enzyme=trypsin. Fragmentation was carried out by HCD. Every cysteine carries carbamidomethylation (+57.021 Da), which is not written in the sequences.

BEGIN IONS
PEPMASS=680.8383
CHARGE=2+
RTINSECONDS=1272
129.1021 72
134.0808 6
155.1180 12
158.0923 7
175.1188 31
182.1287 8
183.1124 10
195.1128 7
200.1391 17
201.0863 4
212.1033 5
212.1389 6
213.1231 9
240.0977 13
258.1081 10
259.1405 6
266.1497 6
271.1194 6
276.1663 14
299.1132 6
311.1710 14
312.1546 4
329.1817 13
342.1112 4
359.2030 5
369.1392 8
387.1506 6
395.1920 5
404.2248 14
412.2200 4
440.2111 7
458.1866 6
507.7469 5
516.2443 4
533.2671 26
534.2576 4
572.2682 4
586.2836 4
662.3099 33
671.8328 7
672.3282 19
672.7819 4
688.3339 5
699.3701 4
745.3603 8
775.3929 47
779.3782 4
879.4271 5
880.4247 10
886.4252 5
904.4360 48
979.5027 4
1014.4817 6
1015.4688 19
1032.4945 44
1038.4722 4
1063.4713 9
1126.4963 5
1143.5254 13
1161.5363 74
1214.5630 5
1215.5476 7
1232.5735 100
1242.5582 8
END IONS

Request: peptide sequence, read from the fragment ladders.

For the precursor at m/z 680.8383 in charge state 2+, the neutral mass is 1359.662 Da.

With water plus a proton (19.018) as the starting point, the y ladder from the C-terminus reads:
y1 175.1188: +156.1010 = R
y2 276.1663: +101.0475 = T
y3 404.2248: +128.0585 = Q
y4 533.2671: +129.0423 = E
y5 662.3099: +129.0428 = E
y6 775.3929: +113.0830 = L/I
y7 904.4360: +129.0431 = E
y8 1032.4945: +128.0585 = Q
y9 1161.5363: +129.0418 = maybe E
y10 1232.5735: +71.0372 = A
From the last y ion up to MH+: 128.10 = K

The b-ion series, read from the N-terminus, with a start of 1.007 (one proton):
b2 200.1391: +199.1318 = a gap consistent with A + K
b3 329.1817: +129.0426 = maybe E
b5 586.2836: +257.1019 = a gap consistent with A + W, or C(+57.02) + P, or E + Q
b6 699.3701: +113.0865 = L/I

That gives KA<gap 129.0426>QELEEQTR; these steps do not settle the rest. Each L may be isoleucine.

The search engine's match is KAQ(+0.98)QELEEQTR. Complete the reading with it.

The gap of 129.0426 is Q(+0.98), calculated 129.043.
Its calculated mass is 1359.663 Da, and the precursor gives 1359.662.

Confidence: firm
Ions assigned: [(158.0923, "y1-NH3"), (175.1188, "y1"), (182.1287, "b2-H2O"), (183.1124, "b2-NH3"), (200.1391, "b2"), (201.0863, "internal-AQ(+0.98)"), (258.1081, "internal-Q(+0.98)Q"), (259.1405, "y2-NH3"), (276.1663, "y2"), (311.1710, "b3-H2O"), (312.1546, "b3-NH3"), (329.1817, "b3"), (369.1392, "internal-Q(+0.98)QE-H2O"), (387.1506, "internal-Q(+0.98)QE"), (404.2248, "y3"), (440.2111, "b4-NH3"), (458.1866, "internal-AQ(+0.98)QE"), (507.7469, "y8-H2O++"), (516.2443, "y4-NH3"), (533.2671, "y4"), (534.2576, "b9-H2O++"), (572.2682, "y9-H2O++"), (586.2836, "b5"), (662.3099, "y5"), (671.8328, "parent-H2O++"), (672.3282, "parent-NH3++"), (699.3701, "b6"), (775.3929, "y6"), (886.4252, "y7-H2O"), (904.4360, "y7"), (1014.4817, "y8-H2O"), (1015.4688, "y8-NH3"), (1032.4945, "y8"), (1143.5254, "y9-H2O"), (1161.5363, "y9"), (1214.5630, "y10-H2O"), (1215.5476, "y10-NH3"), (1232.5735, "y10")]